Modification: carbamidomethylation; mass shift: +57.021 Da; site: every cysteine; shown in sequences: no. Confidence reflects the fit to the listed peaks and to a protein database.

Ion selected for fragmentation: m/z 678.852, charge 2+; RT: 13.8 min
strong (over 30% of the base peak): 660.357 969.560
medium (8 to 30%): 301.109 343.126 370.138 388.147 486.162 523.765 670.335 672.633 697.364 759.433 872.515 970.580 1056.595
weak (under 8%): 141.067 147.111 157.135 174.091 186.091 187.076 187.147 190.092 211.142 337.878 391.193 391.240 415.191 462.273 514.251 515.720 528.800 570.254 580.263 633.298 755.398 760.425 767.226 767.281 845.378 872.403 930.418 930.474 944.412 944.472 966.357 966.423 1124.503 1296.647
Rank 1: ADNSPIVPTDTVK 0.99
Formula: C58H97N15O22; Monoisotopic mass: 1355.6933 Da; Bond coverage: 6 of 12; Order taken from the database: A1-N3, P8-V12
Peak annotations: 147.11 (y1); 211.14 (internal PI); 301.11 (b3); 370.14 (b4-18); 388.15 (b4); 514.25 (internal PTDTV); 528.80 (y10^2); 580.26 (b6-18); 660.36 (y6); 670.34 (prec-17^2); 697.36 (b7); 759.43 (y7); 872.52 (y8); 969.56 (y9); 1056.60 (y10)

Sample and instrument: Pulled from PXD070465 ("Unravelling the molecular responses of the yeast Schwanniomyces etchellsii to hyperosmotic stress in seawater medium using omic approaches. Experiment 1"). Conditions of this sample: organism: Schwanniomyces etchellsii; strain: CECT 11406; material: yeast cells. Protein digestion was performed with trypsin. Source instrument: TripleTOF 6600+.